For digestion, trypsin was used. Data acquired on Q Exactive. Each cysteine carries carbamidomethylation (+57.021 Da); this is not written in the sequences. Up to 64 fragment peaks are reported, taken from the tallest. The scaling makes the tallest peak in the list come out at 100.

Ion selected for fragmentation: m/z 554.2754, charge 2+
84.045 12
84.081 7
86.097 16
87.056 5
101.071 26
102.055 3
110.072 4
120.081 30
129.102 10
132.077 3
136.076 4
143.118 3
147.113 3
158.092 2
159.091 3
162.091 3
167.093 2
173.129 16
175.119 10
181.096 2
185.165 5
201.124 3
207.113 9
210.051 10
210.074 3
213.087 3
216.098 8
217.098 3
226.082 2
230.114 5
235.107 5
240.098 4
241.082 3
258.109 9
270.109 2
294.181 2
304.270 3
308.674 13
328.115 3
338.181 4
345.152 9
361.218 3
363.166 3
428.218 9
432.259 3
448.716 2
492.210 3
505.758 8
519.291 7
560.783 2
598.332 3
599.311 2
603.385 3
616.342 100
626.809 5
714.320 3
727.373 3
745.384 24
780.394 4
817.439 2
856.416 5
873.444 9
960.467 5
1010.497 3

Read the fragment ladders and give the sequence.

In neutral form, the 2+ precursor at m/z 554.2754 has a mass of 1106.536 Da.

y series from the C-terminal end, starting value H2O + H+ (19.018):
y1 175.119: +156.101 = R
y? 361.218: +186.099 = perhaps W, or S + V (order unknown)
y? 432.259: +71.041 = A
y? 519.291: +87.032 = S
y? 616.342: +97.051 = P
y? 745.384: +129.042 = E
y? 873.444: +128.060 = Q
y? 960.467: +87.023 = S
Remainder from the last y ion to MH+: 147.08 = F

The b-ion series, read from the N-terminus, with a start of 1.007 (one proton):
b2 235.107: +234.100 = perhaps A + Y, or F + S, or H + P (order unknown)
b3 363.166: +128.059 = Q
b4 492.210: +129.044 = E

Combined: FSQEPSA{186.099}R. These steps give only the mass of each gap.

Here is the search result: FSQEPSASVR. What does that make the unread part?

186.099: SV, 186.100 by calculation
Whole peptide: calculated 1106.536 Da, measured 1106.536.

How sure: 99%
Ion assignments:
84.045 immonium E-H2O
101.071 immonium Q
102.055 immonium E
120.081 immonium F
158.092 y1-NH3
175.119 y1
207.113 a2
216.098 SQ internal
217.098 b2-H2O
230.114 QE-CO internal
235.107 b2
240.098 QE-H2O internal
258.109 QE internal
308.674 y6 2+
345.152 b3-H2O
361.218 y3
363.166 b3
428.218 y8-H2O 2+
432.259 y4
492.210 b4
519.291 y5
598.332 y6-H2O
599.311 y6-NH3
616.342 y6
727.373 y7-H2O
745.384 y7
856.416 y8-NH3
873.444 y8
960.467 y9